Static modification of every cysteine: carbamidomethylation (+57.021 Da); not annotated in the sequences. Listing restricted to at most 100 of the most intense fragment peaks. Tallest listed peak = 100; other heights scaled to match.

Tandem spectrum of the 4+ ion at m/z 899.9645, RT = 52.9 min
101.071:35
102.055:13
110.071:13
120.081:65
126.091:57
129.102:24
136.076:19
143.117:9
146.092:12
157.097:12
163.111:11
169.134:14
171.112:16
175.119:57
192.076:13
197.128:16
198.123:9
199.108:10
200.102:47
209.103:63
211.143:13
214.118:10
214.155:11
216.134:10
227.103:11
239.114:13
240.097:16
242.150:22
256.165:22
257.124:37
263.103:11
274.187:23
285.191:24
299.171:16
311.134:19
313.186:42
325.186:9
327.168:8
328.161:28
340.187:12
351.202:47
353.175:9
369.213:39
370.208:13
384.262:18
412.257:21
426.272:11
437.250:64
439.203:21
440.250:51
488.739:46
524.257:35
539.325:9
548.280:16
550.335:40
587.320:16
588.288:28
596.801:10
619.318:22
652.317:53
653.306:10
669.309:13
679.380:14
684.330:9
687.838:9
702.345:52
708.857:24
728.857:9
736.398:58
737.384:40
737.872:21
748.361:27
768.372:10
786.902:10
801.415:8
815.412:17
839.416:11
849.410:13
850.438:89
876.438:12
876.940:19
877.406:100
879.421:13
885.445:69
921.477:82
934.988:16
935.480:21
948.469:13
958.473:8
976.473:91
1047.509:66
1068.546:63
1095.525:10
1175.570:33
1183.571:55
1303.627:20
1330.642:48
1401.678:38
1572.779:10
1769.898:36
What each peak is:
175.12  y1
274.19  y2
437.25  y3
550.34  y4
679.38  y5
340.19  y5++
736.40  y6
850.44  y7
921.48  y8
1068.55  y9
1183.57  y10
1330.64  y11
1401.68  y12
1769.90  y15
885.45  y15++
934.99  y16++
209.10  b2
548.28  b5
619.32  b6
748.36  b7
877.41  b8
439.20  b8++
976.47  b9
488.74  b9++
1047.51  b10
524.26  b10++
1175.57  b11
588.29  b11++
1303.63  b12
652.32  b12++
708.86  b13++
786.90  b15++
815.41  b16++
876.44  y15-H2O++
876.94  y15-NH3++
728.86  b14-NH3++
849.41  a8
129.10  GV-CO internal
157.10  GV internal
169.13  VP-CO internal
171.11  VA internal
197.13  VP internal
199.11  PT internal
200.10  AQ internal
214.12  GVG internal
214.16  QL-CO internal
227.10  PE internal
242.15  QL internal
256.17  VGV internal
257.12  QQ internal
263.10  FD internal
299.17  VAQ internal
313.19  GVGV internal
328.16  AQQ internal
351.20  PTK[Acetyl]-H2O internal
369.21  PTK[Acetyl] internal
370.21  QQL internal
440.25  PTK[Acetyl]A internal
587.32  PTK[Acetyl]AF internal
669.31  PELAEE internal
702.35  PTK[Acetyl]AFD internal
101.07  Imm-Q
102.06  Imm-E
110.07  Imm-H
120.08  Imm-F
126.09  Imm-K(ac)-NH3
136.08  Imm-Y
143.12  Imm-K(ac)
Best candidate: AHPELAEEVAQQLGVGVVPTK[Acetyl]AFDFANGEIYVR
Conf.: 99%
Modified residues: acetylation on K21; Formula: C163H250N42O50; Theoretical neutral mass: 3595.8311 Da; Matched intensity: 84%; Bond coverage: 26 of 32; From protein: Ribose-phosphate pyrophosphokinase (prs, Q9K3U0); Species: Streptomyces coelicolor; Neutral mass: 3595.829 Da; Order taken from the database: A1-H2, P3-L5, G14-V15, P19-K21

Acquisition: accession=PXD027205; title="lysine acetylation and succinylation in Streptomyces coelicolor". Organism of origin: Streptomyces coelicolor. The sample: strain: M145; material: mycelium cells; medium: TSB with 50 mM glucose; time: log phase, 2 days. The protein sample was treated with trypsin for digestion. The mass spectrometer used was Q Exactive HF-X, with HCD as the fragmentation method.